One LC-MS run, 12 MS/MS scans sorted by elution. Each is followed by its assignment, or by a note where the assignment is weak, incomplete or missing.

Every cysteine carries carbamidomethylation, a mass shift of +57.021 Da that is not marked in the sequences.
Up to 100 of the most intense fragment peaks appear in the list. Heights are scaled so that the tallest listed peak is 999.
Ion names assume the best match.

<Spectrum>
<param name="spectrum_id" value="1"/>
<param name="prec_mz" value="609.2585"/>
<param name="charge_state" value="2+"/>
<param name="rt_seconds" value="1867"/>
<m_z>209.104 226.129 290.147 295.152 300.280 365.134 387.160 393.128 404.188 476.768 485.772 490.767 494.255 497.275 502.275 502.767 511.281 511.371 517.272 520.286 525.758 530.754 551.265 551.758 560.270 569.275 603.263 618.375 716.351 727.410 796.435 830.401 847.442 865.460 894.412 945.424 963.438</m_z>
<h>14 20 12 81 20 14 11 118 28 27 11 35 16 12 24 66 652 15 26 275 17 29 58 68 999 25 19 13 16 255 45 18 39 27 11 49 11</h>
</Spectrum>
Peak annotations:
- b2-H3PO4, 226.129
- y2, 290.147
- y3-NH3, 387.160
- b3-H3PO4, 393.128
- y3, 404.188
- y8-H3PO4(2+), 476.768
- y4, 517.272
- y8(2+), 525.758
- prec-H3PO4(2+), 560.270
- b5-H3PO4, 603.263
- b6-H3PO4, 716.351
- y6, 727.410
- y7-H3PO4, 796.435
- b7-H3PO4, 830.401
- y7, 894.412
- b8-H3PO4, 945.424
Proposed peptides:
1. S[Phospho]RS[Phospho]PLLNDR, probability 99%
Molecular formula: C43H78N16O21P2; Calculated monoisotopic mass: 1216.5003 Da; Protein's organism: Homo sapiens; Residues whose order the peaks leave open: P4-L5, D8-R9

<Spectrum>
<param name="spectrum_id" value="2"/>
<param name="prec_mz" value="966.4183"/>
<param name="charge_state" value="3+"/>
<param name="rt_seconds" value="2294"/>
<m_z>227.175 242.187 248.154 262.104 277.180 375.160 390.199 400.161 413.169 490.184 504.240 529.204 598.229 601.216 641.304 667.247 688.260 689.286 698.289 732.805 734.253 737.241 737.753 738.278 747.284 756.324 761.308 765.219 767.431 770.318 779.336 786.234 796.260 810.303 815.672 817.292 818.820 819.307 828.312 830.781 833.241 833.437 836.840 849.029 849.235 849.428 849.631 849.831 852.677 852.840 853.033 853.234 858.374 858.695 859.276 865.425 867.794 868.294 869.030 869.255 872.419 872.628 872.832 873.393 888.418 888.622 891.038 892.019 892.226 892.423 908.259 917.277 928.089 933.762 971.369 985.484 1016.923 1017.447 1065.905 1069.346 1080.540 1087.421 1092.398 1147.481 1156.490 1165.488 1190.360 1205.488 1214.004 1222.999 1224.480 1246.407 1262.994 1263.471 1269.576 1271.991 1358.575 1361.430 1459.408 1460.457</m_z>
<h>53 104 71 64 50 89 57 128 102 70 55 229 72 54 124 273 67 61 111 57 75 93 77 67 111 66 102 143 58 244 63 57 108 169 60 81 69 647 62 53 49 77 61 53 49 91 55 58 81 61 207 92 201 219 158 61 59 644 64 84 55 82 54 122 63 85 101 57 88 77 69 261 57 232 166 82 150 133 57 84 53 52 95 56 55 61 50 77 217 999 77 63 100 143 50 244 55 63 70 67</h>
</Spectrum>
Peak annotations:
- b2, 227.175
- y2, 262.104
- y3, 390.199
- internal-PGEE, 413.169
- y4, 504.240
- y5, 641.304
- y6, 756.324
- b7, 767.431
- y13-H2O(2+), 818.820
- y13-NH3(2+), 819.307
- prec-H3PO4(3+), 933.762
- y8, 985.484
- y17-H3PO4(2+), 1016.923
- y17(2+), 1065.905
- b10, 1080.540
- y21-H3PO4(2+), 1222.999
- y21-H2O(2+), 1262.994
- y21-NH3(2+), 1263.471
- b22-H3PO4(2+), 1269.576
- y21(2+), 1271.991
- y11, 1358.575
Proposed peptides:
1. LLKPGEEPSEYT[Phospho]DEEDTKDHNKQD, probability 50%
2. LLKPGEEPS[Phospho]EYTDEEDTKDHNKQD, probability 35%
Positional isomers that this scan does not fully resolve.
Protein's organism: Homo sapiens

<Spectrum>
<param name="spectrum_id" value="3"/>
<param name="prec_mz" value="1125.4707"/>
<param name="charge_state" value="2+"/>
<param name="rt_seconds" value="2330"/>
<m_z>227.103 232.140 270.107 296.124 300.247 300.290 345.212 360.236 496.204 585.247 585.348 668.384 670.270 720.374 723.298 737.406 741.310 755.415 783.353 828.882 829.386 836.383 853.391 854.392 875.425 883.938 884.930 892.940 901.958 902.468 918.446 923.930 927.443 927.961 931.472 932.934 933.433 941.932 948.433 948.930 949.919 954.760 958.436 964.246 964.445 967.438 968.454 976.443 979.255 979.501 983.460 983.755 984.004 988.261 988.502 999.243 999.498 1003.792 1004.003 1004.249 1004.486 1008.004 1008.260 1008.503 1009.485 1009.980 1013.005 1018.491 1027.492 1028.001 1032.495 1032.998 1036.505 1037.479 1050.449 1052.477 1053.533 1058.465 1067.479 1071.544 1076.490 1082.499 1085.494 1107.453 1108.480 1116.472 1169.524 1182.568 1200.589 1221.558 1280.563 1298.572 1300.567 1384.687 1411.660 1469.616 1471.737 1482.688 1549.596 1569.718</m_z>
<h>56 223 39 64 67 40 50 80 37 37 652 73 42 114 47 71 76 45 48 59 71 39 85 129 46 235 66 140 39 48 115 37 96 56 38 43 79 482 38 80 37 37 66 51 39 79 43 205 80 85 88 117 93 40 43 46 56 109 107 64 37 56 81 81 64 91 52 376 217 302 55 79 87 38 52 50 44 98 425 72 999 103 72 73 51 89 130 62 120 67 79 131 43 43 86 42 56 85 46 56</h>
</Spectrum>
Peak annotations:
- internal-PE, 227.103
- y2, 232.140
- b3-H3PO4, 270.107
- y3, 360.236
- b5-H3PO4, 496.204
- y5, 585.348
- y6-H3PO4, 668.384
- b7-H3PO4, 670.270
- b8-H3PO4, 741.310
- y7-H3PO4, 755.415
- y15(2+), 828.882
- y15(2+) isotope, 829.386
- y7, 853.391
- b9-H3PO4, 854.392
- y17-H3PO4(2+), 892.940
- y17-H2O(2+), 932.934
- y17-H2O(2+) isotope, 933.433
- y17(2+), 941.932
- y18-H3PO4(2+), 976.443
- y10-H3PO4, 1071.544
- prec-H3PO4(2+), 1076.490
- y9, 1082.499
- prec-H2O(2+), 1116.472
- y10, 1169.524
- y11-H3PO4, 1200.589
- y11-H2O, 1280.563
- y11, 1298.572
- y12, 1411.660
- y14-H3PO4, 1471.737
- y13, 1482.688
- y14, 1569.718
Proposed peptides:
1. AES[Phospho]PESSAIESTQST[Phospho]PQKGR, probability 90%
2. AES[Phospho]PESSAIESTQS[Phospho]TPQKGR, probability 5%
Positional isomers that this scan does not fully resolve.
Molecular formula: C84H142N26O42P2; Calculated monoisotopic mass: 2248.9250 Da; Protein's organism: Homo sapiens; Residues whose order the peaks leave open: A1-S3, P4-E5, T12-Q13, S14-T15, P16-Q17, G19-R20

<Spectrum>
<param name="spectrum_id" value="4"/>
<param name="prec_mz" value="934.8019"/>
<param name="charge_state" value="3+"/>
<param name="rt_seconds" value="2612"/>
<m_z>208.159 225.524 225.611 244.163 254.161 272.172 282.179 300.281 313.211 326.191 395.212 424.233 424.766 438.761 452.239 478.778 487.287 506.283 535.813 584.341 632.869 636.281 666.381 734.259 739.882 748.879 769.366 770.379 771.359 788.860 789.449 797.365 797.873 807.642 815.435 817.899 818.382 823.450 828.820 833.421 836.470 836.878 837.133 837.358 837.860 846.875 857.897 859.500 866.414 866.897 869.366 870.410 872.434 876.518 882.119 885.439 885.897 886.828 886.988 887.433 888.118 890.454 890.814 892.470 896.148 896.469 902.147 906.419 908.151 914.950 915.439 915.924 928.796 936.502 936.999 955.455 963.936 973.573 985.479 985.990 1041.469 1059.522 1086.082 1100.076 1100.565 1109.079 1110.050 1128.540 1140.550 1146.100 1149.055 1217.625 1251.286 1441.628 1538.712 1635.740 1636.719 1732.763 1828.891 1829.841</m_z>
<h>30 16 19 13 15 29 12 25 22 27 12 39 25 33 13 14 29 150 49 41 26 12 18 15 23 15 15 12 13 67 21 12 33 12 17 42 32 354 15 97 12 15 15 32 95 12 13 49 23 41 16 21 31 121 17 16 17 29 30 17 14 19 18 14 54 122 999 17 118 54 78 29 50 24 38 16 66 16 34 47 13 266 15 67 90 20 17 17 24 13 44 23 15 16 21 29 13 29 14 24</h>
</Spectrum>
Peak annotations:
- y2-H2O, 254.161
- y2, 272.172
- b2, 313.211
- b8(2+), 438.761
- b9-NH3(2+), 478.778
- b9(2+), 487.287
- y4, 506.283
- b10(2+), 535.813
- b11(2+), 584.341
- b12(2+), 632.869
- b6, 666.381
- y14-H3PO4(2+), 769.366
- y15-H3PO4(2+), 817.899
- b16-H3PO4(2+), 823.450
- y7, 833.421
- y15-H2O(2+), 857.897
- b8-NH3, 859.500
- y16-H3PO4(2+), 866.414
- y15(2+), 866.897
- b16(2+), 872.434
- b8, 876.518
- prec-H3PO4(3+), 902.147
- y16-H2O(2+), 906.419
- y17-H3PO4(2+), 914.950
- prec-H2O(3+), 928.796
- b18-H3PO4(2+), 936.502
- b18-H3PO4(2+) isotope, 936.999
- y17(2+), 963.936
- b9, 973.573
- b18(2+), 985.479
- y9, 1059.522
- b21-H3PO4(2+), 1100.076
- y10-H3PO4, 1128.540
- b21-NH3(2+), 1140.550
- b21(2+), 1149.055
- y12, 1441.628
- y14, 1635.740
- y15, 1732.763
- y17-H3PO4, 1828.891
- y16, 1829.841
Proposed peptides:
1. RRPGAQPLPPPPPSQS[Phospho]PEPTEPHPR, probability 98%
Molecular formula: C120H189N38O38P; Calculated monoisotopic mass: 2801.3763 Da; Protein's organism: Homo sapiens; Residues whose order the peaks leave open: P3-Q6, P7-L8, S14-S16, P17-E18, P19-E21, P22-H23, P24-R25

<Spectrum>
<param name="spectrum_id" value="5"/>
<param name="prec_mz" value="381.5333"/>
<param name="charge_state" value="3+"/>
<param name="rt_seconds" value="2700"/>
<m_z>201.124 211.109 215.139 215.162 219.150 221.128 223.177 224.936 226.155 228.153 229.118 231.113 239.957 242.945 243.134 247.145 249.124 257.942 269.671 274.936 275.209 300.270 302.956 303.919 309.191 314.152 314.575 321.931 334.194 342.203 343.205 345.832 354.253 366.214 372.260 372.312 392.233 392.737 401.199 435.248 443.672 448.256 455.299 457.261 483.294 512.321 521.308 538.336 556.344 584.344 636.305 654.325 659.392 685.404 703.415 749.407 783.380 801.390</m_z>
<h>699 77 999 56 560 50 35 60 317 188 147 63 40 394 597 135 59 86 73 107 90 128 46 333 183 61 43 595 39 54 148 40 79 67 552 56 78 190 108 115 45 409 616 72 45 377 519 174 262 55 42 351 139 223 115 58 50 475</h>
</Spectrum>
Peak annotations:
- a2, 215.139
- y4-H3PO4(2+), 228.153
- b2, 243.134
- y2, 275.209
- b3, 342.203
- y3-H2O, 354.253
- y3, 372.260
- y6(2+), 401.199
- y4-H3PO4, 455.299
- y5-H3PO4, 556.344
- y5-H2O, 636.305
- y5, 654.325
- y6-H3PO4, 703.415
- y6-H2O, 783.380
- y6, 801.390
Proposed peptides:
1. LEVFTT[Phospho]PKK, probability 95%
Molecular formula: C50H84N11O17P; Calculated monoisotopic mass: 1141.5784 Da; Protein's organism: Homo sapiens; Residues whose order the peaks leave open: L1-E2, T5-T6

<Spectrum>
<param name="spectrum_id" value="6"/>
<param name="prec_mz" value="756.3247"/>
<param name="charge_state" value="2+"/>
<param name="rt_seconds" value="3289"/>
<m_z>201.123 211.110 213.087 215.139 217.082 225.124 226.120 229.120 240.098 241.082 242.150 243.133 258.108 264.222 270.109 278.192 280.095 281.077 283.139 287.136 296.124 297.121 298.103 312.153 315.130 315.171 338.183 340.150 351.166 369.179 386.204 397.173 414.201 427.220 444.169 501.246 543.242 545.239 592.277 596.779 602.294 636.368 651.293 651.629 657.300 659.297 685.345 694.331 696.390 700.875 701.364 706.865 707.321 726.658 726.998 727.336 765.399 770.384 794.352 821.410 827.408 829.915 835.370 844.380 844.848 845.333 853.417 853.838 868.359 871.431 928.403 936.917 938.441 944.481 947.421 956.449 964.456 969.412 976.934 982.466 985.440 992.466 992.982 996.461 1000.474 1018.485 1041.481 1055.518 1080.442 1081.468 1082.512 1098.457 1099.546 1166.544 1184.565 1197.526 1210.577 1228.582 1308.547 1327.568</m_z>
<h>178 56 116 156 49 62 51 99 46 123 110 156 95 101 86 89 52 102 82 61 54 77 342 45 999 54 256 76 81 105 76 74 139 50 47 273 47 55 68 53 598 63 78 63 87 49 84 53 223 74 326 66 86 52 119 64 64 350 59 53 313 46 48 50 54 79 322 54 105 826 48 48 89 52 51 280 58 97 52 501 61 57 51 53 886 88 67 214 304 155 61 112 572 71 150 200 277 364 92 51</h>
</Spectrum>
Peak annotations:
- internal-VT, 201.123
- internal-EV-H2O, 211.110
- internal-EV, 229.120
- internal-QE-H2O, 240.098
- internal-QE, 258.108
- a3, 287.136
- b3-H2O, 297.121
- b3-NH3, 298.103
- b3, 315.130
- y2, 338.183
- a4, 386.204
- b4-NH3, 397.173
- b4, 414.201
- y3, 501.246
- b5, 543.242
- y4, 602.294
- y5, 701.364
- y6-H3PO4, 770.384
- y6, 868.359
- y7-H3PO4, 871.431
- y7, 969.412
- y8-H3PO4, 1000.474
- y8-H2O, 1080.442
- y8, 1098.457
- y9-H3PO4, 1099.546
- y9, 1197.526
- y10-H3PO4, 1228.582
- y10-H2O, 1308.547
Proposed peptides:
1. GQEVETS[Phospho]VTYYR, probability 99%
Molecular formula: C62H95N16O26P; Calculated monoisotopic mass: 1510.6341 Da; Protein's organism: Homo sapiens; Residues whose order the peaks leave open: G1-E3, Y11-R12

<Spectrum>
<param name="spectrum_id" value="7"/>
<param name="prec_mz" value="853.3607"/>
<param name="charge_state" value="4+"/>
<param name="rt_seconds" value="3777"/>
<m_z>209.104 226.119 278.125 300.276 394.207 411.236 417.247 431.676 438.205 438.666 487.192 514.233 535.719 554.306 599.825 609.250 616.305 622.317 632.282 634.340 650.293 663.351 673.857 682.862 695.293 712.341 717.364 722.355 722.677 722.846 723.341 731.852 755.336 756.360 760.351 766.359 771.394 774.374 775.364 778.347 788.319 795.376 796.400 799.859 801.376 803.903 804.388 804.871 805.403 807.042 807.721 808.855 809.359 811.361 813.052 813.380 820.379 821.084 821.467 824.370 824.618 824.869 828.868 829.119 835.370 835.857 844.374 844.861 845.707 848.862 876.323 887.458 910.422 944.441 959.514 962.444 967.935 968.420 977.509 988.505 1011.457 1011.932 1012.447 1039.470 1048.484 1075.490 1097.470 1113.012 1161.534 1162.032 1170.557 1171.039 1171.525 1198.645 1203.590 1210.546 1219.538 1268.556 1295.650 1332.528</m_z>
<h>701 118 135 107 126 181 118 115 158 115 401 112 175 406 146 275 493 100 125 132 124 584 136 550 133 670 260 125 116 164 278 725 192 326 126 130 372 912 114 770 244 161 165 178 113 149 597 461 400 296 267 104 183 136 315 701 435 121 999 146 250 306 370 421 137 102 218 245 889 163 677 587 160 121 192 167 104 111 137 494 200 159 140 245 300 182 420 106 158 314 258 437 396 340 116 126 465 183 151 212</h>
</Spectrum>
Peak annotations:
- b2, 209.104
- b3-H3PO4, 278.125
- y7(2+), 411.236
- y3, 417.247
- b8-H3PO4(2+), 438.205
- b7(2+), 438.666
- b8(2+), 487.192
- internal-PPFGD, 514.233
- b9(2+), 535.719
- y4, 554.306
- b10(2+), 609.250
- b6-H3PO4, 650.293
- b7-H3PO4, 778.347
- y15-H3PO4(2+), 803.903
- y7, 821.467
- prec-H3PO4(4+), 828.868
- prec-H3PO4(4+) isotope, 829.119
- y15-NH3(2+), 844.374
- y23(3+), 845.707
- prec-H2O(4+), 848.862
- b7, 876.323
- y16(2+), 910.422
- y18-H3PO4(2+), 962.444
- y17(2+), 967.935
- y9-H3PO4, 977.509
- y18(2+), 1011.457
- y27(3+), 1012.447
- y20-H3PO4(2+), 1048.484
- y9, 1075.490
- y20(2+), 1097.470
- y22-H3PO4(2+), 1170.557
- y10, 1203.590
- y22-H2O(2+), 1210.546
- y22(2+), 1219.538
Proposed peptides:
1. AHS[Phospho]EKDQPPFGDSDDSVEADKSS[Phospho]PGIHLER, probability 75%
2. AHS[Phospho]EKDQPPFGDSDDSVEADKS[Phospho]SPGIHLER, probability 25%
Positional isomers that this scan does not fully resolve.
Protein's organism: Homo sapiens

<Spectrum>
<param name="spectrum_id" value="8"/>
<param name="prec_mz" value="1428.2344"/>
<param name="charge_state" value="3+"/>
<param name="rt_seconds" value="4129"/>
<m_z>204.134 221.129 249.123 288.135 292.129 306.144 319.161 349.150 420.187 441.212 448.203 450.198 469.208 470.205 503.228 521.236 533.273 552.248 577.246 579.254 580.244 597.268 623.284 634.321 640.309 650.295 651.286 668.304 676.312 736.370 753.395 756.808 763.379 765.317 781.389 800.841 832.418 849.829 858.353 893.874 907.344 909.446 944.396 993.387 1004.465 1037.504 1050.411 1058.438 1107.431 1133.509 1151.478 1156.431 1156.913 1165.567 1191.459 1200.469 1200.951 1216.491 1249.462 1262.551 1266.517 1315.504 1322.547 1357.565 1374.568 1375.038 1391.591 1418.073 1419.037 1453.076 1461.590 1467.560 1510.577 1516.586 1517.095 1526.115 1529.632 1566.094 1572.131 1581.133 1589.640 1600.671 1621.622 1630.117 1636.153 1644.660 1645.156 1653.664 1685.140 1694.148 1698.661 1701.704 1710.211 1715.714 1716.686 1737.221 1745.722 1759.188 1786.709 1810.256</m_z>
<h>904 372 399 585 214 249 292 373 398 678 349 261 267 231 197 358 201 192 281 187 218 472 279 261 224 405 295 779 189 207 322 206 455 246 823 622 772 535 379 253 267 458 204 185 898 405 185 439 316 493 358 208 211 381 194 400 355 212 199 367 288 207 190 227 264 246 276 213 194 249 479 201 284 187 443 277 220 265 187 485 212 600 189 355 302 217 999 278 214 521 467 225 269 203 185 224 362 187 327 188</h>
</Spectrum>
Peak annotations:
- y2, 204.134
- a2, 221.129
- b2, 249.123
- b3-H2O, 288.135
- internal-YQ, 292.129
- b3, 306.144
- y3, 319.161
- internal-GYQ, 349.150
- internal-GYQA, 420.187
- a4, 441.212
- y4, 448.203
- internal-TGYQ, 450.198
- b4, 469.208
- y5, 577.246
- b5-H2O, 579.254
- b5-NH3, 580.244
- b5, 597.268
- a6, 640.309
- b6-H2O, 650.295
- b6, 668.304
- y6, 676.312
- a7, 753.395
- b7-H2O, 763.379
- b7, 781.389
- y7, 832.418
- y15-H3PO4(2+), 849.829
- y16-H3PO4(2+), 907.344
- b8, 909.446
- y18-H3PO4(2+), 993.387
- y9, 1004.465
- b9, 1037.504
- y19-H3PO4(2+), 1050.411
- y21-H3PO4(2+), 1107.431
- y10, 1133.509
- b10, 1165.567
- y23-H3PO4(2+), 1200.469
- y11, 1262.551
- y25-H3PO4(2+), 1315.504
- y12-NH3, 1374.568
- y12, 1391.591
- y29-H3PO4(2+), 1510.577
- y15-H3PO4, 1698.661
Proposed peptides:
1. FTGYQAIQQQSSSETEGEGGNTADAS[Phospho]S[Phospho]EEEGDRVEEDGK, probability 98%
Molecular formula: C165H254N48O82P2; Calculated monoisotopic mass: 4281.6656 Da; Protein's organism: Homo sapiens; Residues whose order the peaks leave open: F1-T2, S11-S27, G31-D32, G38-K39

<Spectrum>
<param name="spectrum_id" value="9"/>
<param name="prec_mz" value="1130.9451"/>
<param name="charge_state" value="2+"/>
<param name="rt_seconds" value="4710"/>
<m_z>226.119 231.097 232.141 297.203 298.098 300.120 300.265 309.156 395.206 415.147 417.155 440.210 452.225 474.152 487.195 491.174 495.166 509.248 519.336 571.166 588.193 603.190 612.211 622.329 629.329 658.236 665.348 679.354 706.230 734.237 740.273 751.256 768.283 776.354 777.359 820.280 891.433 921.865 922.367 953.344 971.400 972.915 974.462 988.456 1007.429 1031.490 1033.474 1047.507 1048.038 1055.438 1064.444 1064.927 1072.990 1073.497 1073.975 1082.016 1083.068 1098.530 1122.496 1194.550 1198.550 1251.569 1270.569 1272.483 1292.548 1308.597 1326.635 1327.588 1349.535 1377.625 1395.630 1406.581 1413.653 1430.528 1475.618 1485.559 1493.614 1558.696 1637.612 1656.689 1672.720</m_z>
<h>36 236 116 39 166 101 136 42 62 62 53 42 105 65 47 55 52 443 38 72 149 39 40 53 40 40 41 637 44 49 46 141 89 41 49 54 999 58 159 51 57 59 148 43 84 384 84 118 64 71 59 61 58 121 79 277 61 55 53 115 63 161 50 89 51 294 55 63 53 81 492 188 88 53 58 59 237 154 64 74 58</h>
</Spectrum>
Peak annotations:
- y2, 232.141
- y3, 395.206
- internal-MGNN, 417.155
- y4, 452.225
- b5-NH3, 474.152
- b5, 491.174
- y5, 509.248
- b6-NH3, 588.193
- y6, 622.329
- y7, 679.354
- b7-NH3, 751.256
- b7, 768.283
- y8-NH3, 777.359
- y9, 891.433
- y19(2+), 971.400
- y10-H3PO4, 974.462
- y11-H3PO4, 1031.490
- y10-NH3, 1055.438
- y12-H3PO4, 1194.550
- y13-H3PO4, 1251.569
- b13-H3PO4, 1272.483
- y12, 1292.548
- y14-H3PO4, 1308.597
- y13, 1349.535
- y15-H3PO4, 1395.630
- y14, 1406.581
- y15-H2O, 1475.618
- y15, 1493.614
- y16-H3PO4, 1558.696
- y16, 1656.689
- y17-H3PO4, 1672.720
Proposed peptides:
1. MGMGNNYSGGYGT[Phospho]PDGLGGYGR, probability 99%
Molecular formula: C91H134N27O35PS2; Calculated monoisotopic mass: 2259.8715 Da; Protein's organism: Homo sapiens; Residues whose order the peaks leave open: M1-M3, G4-N5, Y11-T13, P14-D15, G21-R22

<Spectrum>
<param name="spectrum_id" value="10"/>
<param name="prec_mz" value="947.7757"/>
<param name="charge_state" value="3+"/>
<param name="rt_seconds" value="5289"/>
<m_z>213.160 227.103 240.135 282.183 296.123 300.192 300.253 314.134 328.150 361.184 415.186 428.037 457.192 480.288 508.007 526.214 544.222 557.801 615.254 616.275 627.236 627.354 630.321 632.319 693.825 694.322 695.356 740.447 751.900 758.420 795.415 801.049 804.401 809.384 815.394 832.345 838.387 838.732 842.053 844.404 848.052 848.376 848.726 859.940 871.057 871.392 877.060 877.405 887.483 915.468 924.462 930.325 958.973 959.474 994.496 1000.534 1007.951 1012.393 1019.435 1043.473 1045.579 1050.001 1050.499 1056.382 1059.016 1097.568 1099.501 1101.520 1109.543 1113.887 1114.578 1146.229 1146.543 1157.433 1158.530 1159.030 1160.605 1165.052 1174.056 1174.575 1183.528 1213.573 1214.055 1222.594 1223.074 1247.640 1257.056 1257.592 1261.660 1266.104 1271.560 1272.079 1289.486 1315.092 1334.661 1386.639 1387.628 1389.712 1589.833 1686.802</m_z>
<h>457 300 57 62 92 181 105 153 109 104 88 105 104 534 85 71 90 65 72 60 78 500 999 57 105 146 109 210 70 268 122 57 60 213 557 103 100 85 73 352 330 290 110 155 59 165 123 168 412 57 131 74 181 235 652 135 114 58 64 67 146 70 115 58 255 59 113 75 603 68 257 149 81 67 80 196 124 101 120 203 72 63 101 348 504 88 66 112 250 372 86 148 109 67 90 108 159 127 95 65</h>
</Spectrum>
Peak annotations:
- b2, 213.160
- internal-PE, 227.103
- b3-H2O, 282.183
- internal-SPE-H2O, 296.123
- b3, 300.192
- internal-SPE, 314.134
- internal-PET, 328.150
- y3, 361.184
- internal-SPET, 415.186
- internal-PETE, 457.192
- y10(2+), 557.801
- y6, 630.321
- y12(2+), 695.356
- y13(2+), 751.900
- y7, 758.420
- y14(2+), 795.415
- y22(3+), 848.052
- y15(2+), 859.940
- y23(3+), 877.060
- y16-H2O(2+), 915.468
- y16(2+), 924.462
- y17-H3PO4(2+), 958.973
- y17-H3PO4(2+) isotope, 959.474
- y18-H3PO4(2+), 994.496
- y9, 1000.534
- y17(2+), 1007.951
- y18(2+), 1043.473
- y19-H3PO4(2+), 1059.016
- y10-NH3, 1097.568
- y19-NH3(2+), 1099.501
- y20-H3PO4(2+), 1109.543
- y10, 1114.578
- y20(2+), 1158.530
- y20(2+) isotope, 1159.030
- y21-H3PO4(2+), 1174.056
- y21-H2O(2+), 1214.055
- y22-H3PO4(2+), 1222.594
- y11, 1261.660
- y23-H3PO4(2+), 1266.104
- y22(2+), 1271.560
- y23(2+), 1315.092
- y12, 1389.712
- y14, 1589.833
Proposed peptides:
1. LVSPETEAS[Phospho]EESLQFNLEKPATGER, probability 99%
Molecular formula: C118H190N31O48P; Calculated monoisotopic mass: 2840.3117 Da; Protein's organism: Homo sapiens; Residues whose order the peaks leave open: L1-V2, P4-E5, T6-E7, L17-E18, P20-T22, G23-R25

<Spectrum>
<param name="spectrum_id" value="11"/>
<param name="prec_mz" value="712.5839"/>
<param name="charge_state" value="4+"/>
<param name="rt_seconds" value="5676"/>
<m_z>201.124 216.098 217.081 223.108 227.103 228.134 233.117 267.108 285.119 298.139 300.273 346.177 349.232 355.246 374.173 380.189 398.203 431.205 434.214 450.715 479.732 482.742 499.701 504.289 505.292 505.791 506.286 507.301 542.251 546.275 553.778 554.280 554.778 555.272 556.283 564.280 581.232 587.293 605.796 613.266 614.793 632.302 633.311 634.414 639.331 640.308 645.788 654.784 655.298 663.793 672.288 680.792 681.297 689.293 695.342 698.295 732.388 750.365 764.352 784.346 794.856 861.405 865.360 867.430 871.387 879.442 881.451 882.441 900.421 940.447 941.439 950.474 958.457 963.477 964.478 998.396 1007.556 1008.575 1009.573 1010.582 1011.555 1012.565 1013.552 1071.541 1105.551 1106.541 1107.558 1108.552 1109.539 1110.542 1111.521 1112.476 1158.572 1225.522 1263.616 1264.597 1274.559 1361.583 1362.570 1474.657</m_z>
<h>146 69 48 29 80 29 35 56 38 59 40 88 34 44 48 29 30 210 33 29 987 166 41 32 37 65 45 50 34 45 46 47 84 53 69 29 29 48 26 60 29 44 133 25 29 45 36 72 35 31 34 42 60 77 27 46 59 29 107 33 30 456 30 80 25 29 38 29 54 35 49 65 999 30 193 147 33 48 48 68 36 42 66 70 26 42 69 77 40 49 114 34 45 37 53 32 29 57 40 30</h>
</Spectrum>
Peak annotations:
- b2, 201.124
- internal-NT, 216.098
- internal-TD, 217.081
- internal-IN, 228.134
- b3-H2O, 346.177
- y7(2+), 431.205
- y8(2+), 479.732
- y4, 546.275
- b12-H3PO4(2+), 632.302
- y5, 633.311
- b12-H2O(2+), 672.288
- b12(2+), 681.297
- y6, 764.352
- b14(2+), 794.856
- y7, 861.405
- b8, 881.451
- y8-H2O, 940.447
- y8-NH3, 941.439
- b9-H3PO4, 950.474
- y8, 958.457
- y9, 1071.541
- y10, 1158.572
- b12, 1361.583
- b13, 1474.657
Proposed peptides:
1. LSYPPHSVS[Phospho]PTDINTSLPPMSSFHR, probability 95%
Molecular formula: C123H188N33O41PS; Calculated monoisotopic mass: 2846.3099 Da; Protein's organism: Homo sapiens; Residues whose order the peaks leave open: L1-S2, Y3-V8, S9-D12, S22-R25

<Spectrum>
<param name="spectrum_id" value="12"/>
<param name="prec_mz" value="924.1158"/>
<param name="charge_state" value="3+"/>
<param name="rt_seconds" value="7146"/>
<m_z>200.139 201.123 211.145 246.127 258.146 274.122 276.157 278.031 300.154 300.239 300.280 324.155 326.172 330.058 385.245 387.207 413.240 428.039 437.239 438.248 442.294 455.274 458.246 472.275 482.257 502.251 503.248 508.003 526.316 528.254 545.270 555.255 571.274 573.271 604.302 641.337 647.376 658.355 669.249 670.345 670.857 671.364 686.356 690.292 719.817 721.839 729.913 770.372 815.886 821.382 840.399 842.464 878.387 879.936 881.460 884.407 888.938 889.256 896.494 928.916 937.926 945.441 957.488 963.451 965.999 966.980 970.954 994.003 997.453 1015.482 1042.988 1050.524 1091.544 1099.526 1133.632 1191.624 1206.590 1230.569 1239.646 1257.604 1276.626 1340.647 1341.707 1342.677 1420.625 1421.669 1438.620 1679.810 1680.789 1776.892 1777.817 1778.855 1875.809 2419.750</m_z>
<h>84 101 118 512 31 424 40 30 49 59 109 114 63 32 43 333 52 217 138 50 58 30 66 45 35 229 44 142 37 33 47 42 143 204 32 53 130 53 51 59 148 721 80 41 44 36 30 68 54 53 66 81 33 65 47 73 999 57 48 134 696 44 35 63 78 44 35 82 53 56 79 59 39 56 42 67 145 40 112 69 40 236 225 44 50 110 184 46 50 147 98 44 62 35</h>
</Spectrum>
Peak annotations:
- internal-LS, 201.123
- internal-LP, 211.145
- a2, 246.127
- y2-H2O, 258.146
- b2, 274.122
- y2, 276.157
- internal-LAD, 300.154
- internal-PPE, 324.155
- internal-DLP, 326.172
- b3, 387.207
- internal-LLAD, 413.240
- internal-LPPE, 437.239
- b4, 458.246
- y4, 502.251
- b5-H2O, 555.255
- y5-H3PO4, 571.274
- b5, 573.271
- internal-PLPPEL, 647.376
- y5, 669.249
- b6, 686.356
- y13(2+), 719.817
- y16-H3PO4(2+), 840.399
- y17-H3PO4(2+), 888.938
- b8, 896.494
- y17-H2O(2+), 928.916
- y17(2+), 937.926
- y19-H3PO4(2+), 994.003
- y8, 997.453
- y19(2+), 1042.988
- y20(2+), 1099.526
- y13-H3PO4, 1340.647
- y13, 1438.620
- y16-H3PO4, 1679.810
- y17-H3PO4, 1776.892
- y16, 1777.817
Proposed peptides:
1. CLLADLPLPPELPGGDDLSKS[Phospho]PEEK, probability 99%
Molecular formula: C118H193N28O44PS; Calculated monoisotopic mass: 2769.3184 Da; Protein's organism: Homo sapiens; Residues whose order the peaks leave open: C1-L2, P7-L8, P10-L12, P13-D17, L18-K20, P22-E23, E24-K25

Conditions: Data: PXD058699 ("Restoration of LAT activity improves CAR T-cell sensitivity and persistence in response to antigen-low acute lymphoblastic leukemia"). The sample derives from Homo sapiens. Sample details: strain: Jurkat (CD22BBz CAR clone) co-incubated with NALM6; material: cells; time: 15 min co-incubation; extract: phosphopeptides (TiO2 and Fe-NTA enrichment); fraction: high pH fraction 5. Protease used: trypsin. Data were collected with HCD fragmentation on Q Exactive HF-X.